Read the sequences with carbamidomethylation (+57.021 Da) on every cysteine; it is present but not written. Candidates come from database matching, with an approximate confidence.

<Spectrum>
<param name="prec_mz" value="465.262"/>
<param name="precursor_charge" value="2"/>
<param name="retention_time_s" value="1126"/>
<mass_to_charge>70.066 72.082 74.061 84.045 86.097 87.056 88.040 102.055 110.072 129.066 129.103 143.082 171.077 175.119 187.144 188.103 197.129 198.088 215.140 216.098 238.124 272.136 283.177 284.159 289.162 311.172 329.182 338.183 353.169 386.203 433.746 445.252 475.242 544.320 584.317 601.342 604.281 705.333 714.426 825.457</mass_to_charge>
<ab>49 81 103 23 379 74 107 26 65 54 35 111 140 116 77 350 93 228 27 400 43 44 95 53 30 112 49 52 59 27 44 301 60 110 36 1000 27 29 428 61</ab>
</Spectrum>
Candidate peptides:
- NTIGVGVNR: very strong
Modifications: none
Formula: C38H68N14O13
Monoisotopic mass: 928.5090 Da
Intensity explained: 78%
Residues whose order the peaks leave open: N1-T2, G6-V7
Peak identities:
* 72.082 = imm. V
* 74.061 = imm. T
* 86.097 = imm. L/I
* 87.056 = a1
* 175.119 = y1
* 187.144 = internal TI-CO
* 188.103 = a2
* 197.129 = internal TI-H2O
* 198.088 = b2-H2O
* 215.140 = internal TI
* 216.098 = b2
* 272.136 = y2-NH3
* 289.162 = y2
* 311.172 = b3-H2O
* 329.182 = b3
* 386.203 = b4
* 445.252 = y4
* 544.320 = y5
* 584.317 = y6-NH3
* 601.342 = y6
* 714.426 = y7

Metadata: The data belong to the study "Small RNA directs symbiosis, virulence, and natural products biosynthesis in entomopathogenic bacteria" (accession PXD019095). Sample origin: Photorhabdus laumondii. The digest was prepared with trypsin. Source instrument: Q Exactive.